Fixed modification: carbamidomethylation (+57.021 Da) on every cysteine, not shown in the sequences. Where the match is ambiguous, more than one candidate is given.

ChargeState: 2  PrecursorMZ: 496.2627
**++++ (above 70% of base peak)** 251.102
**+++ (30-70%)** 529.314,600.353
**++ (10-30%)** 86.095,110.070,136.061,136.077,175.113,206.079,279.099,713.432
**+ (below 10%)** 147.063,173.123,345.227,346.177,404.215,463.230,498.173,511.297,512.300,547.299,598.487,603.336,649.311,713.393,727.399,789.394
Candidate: DYLAPSIGR (prob. 0.99)
PTMs: none | Chemical formula: C44H70N12O14 | Precursor mass error: -2.6 ppm | Intensity explained: 65% | Bonds covered: 4 of 8 | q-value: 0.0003
Fragment assignments:
- a2, 251.102
- y5, 529.314
- y6, 600.353
- b2, 279.099
- immonium Y, 136.077
- y7, 713.432
- immonium L/I, 86.095
- y3, 345.227
- b4, 463.230
- y5-H2O, 511.297

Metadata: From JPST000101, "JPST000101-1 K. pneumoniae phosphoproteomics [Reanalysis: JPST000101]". This sample is of Klebsiella pneumoniae origin. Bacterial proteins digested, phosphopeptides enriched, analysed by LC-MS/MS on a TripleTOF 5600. Sample conditions: extract: phosphopeptide enrichment. Protease for the digest: trypsin. Data were collected on TripleTOF 5600.